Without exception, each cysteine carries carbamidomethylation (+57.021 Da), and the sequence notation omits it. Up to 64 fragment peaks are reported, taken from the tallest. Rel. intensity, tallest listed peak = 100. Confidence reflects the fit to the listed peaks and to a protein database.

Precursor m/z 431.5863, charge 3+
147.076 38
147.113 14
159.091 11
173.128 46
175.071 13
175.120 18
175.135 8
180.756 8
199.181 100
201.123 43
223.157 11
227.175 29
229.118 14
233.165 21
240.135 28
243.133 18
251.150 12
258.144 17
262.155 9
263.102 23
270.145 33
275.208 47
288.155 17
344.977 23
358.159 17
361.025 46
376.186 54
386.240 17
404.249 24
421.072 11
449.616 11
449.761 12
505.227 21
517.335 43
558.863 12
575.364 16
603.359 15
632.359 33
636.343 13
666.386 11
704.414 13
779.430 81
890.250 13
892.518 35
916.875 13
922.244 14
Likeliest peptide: SSIIIFDLEKK, probability 99%
Mods: none | Chemical formula: C60H101N13O18 | Error: -1.3 ppm | Explained intensity: 45% | Bonds covered: 10 of 10 | Protein match: Guanine nucleotide-binding protein subunit beta-like protein (MMYC01_202663, A0A175WCS6) | Peptide ends: one end was not made by the enzyme | Residues the ladder does not order: none
What each peak is: 147.113 [y(1)]; 275.208 [y(2)]; 404.249 [y(3)]; 517.335 [y(4)]; 632.359 [y(5)]; 779.430 [y(6)]; 892.518 [y(7)]; 603.359 [y(10)++]; 175.071 [b(2)]; 288.155 [b(3)]; 386.240 [y(3)-H2O]; 270.145 [b(3)-H2O]; 147.076 [a(2)]; 358.159 [internal-DLE]; 376.186 [internal-IFD]; 505.227 [internal-FDLE]

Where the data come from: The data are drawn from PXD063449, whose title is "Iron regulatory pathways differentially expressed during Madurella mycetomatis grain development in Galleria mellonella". Organism of origin: Madurella mycetomatis. Recorded for this sample: strain: MM55; material: mycelia; treatment: iron limitation; time: 7 days; medium: iron-deplete yeast nitrogen base with glucose and glutamine, pH 6.5; extract: SDS lysate, FASP tryptic digest. Proteolytic enzyme: trypsin. Acquired on Q Exactive with HCD.